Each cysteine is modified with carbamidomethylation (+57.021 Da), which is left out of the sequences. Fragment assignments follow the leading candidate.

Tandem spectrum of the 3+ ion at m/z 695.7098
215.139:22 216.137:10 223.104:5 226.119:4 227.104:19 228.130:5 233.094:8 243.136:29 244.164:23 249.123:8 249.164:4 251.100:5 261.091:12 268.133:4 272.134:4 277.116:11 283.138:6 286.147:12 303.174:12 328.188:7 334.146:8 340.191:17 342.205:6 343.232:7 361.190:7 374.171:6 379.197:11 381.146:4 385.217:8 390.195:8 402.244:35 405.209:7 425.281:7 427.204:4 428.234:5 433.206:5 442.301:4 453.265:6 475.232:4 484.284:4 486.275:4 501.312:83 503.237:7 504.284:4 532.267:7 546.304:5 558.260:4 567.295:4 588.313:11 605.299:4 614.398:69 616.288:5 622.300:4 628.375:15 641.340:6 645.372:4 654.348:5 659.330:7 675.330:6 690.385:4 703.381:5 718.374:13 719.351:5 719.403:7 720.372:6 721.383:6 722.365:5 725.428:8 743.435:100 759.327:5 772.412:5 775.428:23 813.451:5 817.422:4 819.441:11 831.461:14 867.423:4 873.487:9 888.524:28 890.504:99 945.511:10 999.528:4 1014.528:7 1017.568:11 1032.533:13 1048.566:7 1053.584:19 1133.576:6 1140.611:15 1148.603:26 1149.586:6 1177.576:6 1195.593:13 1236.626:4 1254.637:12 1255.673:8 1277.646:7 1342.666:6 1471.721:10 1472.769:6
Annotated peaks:
y2 +QR: 303.17
y3 +V: 402.24
y4 +V: 501.31
y5 +I: 614.40
y6 +E: 743.44
y7 +F: 890.50
y8 +Y: 1053.58
y9 +S: 1140.61
y10 +N: 1254.64
y16++: 999.53
b2 +SK: 216.14
b3 +Y: 379.20
b5 +PE: 605.30
b6 +L: 718.37
b7 +L: 831.46
b8 +N: 945.51
b9 +S: 1032.53
b10 +Y: 1195.59
b11 +F: 1342.67
b12 +E: 1471.72
y2-NH3: 286.15
y3-NH3: 385.22
y4-NH3: 484.28
y6-H2O: 725.43
y7-NH3: 873.49
y10-H2O: 1236.63
b3-H2O: 361.19
b7-H2O: 813.45
b9-H2O: 1014.53
b10-H2O: 1177.58
a6: 690.39
internal-PE: 227.10
internal-FE-CO: 249.12
internal-SY: 251.10
internal-FE: 277.12
internal-PELLNS: 654.35
Leading candidate: SKYPELLNSYFEIVVQR - 99%
Modifications: none
Theoretical neutral mass: 2084.0942 Da
Residues whose order the peaks leave open: P4-E5, Q16-R17

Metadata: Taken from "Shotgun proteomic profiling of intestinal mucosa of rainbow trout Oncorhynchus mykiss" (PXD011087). The sample was taken from Oncorhynchus mykiss. Sample conditions: material: posterior intestinal mucosa; treatment: Yersinia ruckeri biotype 2 (A7959-11) bath exposure; time: 3 days post exposure; extract: FASP tryptic digest. The sample was digested using trypsin. Spectrometer: TripleTOF 5600.